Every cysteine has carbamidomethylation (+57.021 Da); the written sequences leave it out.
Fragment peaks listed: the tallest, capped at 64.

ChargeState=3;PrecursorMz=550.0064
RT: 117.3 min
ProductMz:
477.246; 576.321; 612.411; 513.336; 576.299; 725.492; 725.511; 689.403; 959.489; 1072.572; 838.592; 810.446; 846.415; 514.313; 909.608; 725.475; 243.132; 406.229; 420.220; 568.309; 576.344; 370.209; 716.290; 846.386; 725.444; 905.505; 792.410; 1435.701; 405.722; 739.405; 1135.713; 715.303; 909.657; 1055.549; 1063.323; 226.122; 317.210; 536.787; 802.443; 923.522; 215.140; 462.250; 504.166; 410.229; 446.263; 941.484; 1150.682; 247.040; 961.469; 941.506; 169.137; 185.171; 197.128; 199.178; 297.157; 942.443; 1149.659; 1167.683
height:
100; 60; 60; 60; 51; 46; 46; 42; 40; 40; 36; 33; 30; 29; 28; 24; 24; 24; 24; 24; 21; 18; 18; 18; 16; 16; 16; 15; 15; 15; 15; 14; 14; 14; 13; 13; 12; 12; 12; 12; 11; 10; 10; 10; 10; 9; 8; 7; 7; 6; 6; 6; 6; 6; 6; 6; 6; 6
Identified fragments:
215.140	a2
243.132	b2
297.157	int. PQA
513.336	y5
612.411	y6
725.492	y7
739.405	b7
792.410	b8-H2O
810.446	b8
838.592	y8
905.505	b9-H2O
909.608	y9
923.522	b9
Peptide: LEIASPQALLVPVVAK (confidence 0.90)
Modifications: none
Formula: C77H134N18O21
Calculated monoisotopic mass: 1646.9971 Da
Mass error: +0.2 ppm
Bond coverage: 6 of 15
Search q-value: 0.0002
From protein: Autophagy-related protein 9 (D915_003289, A0A4E0RUF8)
Location: 448-463
Protein's organism: Fasciola hepatica
Measured neutral mass: 1646.997 Da
Order not shown by the fragments: L1-E2, I3-Q7, P12-K16

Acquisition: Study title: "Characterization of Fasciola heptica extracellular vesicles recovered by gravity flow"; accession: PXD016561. organism=Fasciola hepatica. Conditions of this sample: material: extracellular vesicles from excretory-secretory products; time: adult stage, 5 h culture; extract: gravity flow dialysis isolation. The sample was digested using trypsin.